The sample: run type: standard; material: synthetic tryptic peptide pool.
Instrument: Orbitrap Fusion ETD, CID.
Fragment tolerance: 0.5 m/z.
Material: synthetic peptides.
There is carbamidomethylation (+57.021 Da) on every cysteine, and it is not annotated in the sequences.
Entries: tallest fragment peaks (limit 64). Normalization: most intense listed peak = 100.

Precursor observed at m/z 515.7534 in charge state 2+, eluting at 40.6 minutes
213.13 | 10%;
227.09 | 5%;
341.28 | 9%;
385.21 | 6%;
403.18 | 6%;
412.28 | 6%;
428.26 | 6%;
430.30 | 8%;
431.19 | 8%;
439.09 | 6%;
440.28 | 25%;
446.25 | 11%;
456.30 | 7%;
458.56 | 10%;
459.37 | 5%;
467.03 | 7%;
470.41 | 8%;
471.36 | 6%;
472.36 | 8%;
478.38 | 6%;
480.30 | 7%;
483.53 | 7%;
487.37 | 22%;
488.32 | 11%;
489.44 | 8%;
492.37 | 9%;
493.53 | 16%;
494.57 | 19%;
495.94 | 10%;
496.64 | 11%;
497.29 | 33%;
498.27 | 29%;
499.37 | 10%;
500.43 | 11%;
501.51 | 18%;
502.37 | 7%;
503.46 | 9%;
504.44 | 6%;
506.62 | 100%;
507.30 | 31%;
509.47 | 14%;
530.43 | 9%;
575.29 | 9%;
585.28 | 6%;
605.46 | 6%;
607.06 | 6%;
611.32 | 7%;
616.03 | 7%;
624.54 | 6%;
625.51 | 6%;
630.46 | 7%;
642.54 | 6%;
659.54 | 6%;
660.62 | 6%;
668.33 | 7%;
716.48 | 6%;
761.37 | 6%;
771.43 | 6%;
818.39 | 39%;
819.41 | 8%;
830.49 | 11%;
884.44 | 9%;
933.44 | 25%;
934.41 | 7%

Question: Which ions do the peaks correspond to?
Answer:
b2: 213.13
y3: 446.25
b4: 456.30
parent-H2O²⁺: 506.62
y4: 575.29
b5: 585.28
y5: 761.37
b6: 771.43
y6: 818.39
y6+i: 819.41
b7: 884.44
y7: 933.44
y7+i: 934.41

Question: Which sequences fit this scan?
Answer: {"PDGWEWIK": "99%"}

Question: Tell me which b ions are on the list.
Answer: b2, b4, b5, b6 and b7.